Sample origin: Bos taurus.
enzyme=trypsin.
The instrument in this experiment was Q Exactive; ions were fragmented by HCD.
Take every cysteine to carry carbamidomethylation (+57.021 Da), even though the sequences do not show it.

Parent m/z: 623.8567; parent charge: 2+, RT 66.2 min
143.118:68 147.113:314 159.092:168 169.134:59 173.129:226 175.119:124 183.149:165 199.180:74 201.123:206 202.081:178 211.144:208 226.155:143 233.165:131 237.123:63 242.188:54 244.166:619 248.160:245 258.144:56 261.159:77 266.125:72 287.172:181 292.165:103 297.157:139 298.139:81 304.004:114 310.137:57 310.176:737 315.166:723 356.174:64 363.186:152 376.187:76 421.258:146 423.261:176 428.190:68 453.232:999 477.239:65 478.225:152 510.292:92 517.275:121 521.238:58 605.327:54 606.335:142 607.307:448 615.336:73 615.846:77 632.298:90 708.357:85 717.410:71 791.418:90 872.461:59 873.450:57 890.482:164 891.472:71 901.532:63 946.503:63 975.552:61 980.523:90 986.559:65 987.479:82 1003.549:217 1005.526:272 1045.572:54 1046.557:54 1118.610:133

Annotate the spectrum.
y1 147.11; y2 244.17; y9 1005.53; y10 1118.61; b2 242.19; b9 1003.55; y2-18 226.16; y5-18^2 287.17; b8-18 872.46; a9 975.55; p-17^2 615.34

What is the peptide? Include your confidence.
{"KLDVEASFLPK": "99%"}

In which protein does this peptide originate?
Inter-alpha-trypsin inhibitor heavy chain H1 (ITIH1, Q0VCM5), residues 199 to 209.

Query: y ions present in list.
y1, y2, y9 and y10.

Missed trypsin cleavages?
1, on the C-terminal side of K1.

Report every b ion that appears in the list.
b2 and b9.